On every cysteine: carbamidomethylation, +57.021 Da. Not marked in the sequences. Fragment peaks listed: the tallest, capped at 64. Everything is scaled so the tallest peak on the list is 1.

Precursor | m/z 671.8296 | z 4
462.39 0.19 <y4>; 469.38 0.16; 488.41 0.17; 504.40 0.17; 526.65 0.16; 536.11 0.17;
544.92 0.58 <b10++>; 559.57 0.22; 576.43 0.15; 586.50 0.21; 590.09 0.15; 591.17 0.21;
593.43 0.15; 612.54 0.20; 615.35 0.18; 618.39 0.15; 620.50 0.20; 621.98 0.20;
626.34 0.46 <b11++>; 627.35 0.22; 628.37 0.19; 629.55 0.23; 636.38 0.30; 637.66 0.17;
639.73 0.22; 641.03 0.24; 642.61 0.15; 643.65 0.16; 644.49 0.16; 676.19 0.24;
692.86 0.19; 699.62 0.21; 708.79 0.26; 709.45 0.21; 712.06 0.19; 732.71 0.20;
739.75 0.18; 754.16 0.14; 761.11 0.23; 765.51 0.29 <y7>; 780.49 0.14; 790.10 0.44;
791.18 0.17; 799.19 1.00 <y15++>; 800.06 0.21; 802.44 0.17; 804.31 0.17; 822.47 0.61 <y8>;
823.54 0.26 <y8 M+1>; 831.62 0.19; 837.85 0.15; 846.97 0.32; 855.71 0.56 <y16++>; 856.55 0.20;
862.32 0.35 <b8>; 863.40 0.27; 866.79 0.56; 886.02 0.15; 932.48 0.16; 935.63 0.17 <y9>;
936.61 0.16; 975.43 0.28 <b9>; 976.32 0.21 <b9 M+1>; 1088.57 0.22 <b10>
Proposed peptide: ECDGLTDALLYVIQSALGSSEIDSK
Posterior probability: 90%
Backbone bonds with an ion: 8 of 24 | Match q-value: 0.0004 | Observed mass: 2683.289 Da

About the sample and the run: The sample was prepared from Rattus norvegicus. Conditions of this sample: material: brain membranes; extract: affinity purified protein complexes, in-gel tryptic digest. Proteolysis was carried out with trypsin. Mass spectrometer used: LTQ Orbitrap Elite. Fragment tolerance: 0.5 m/z.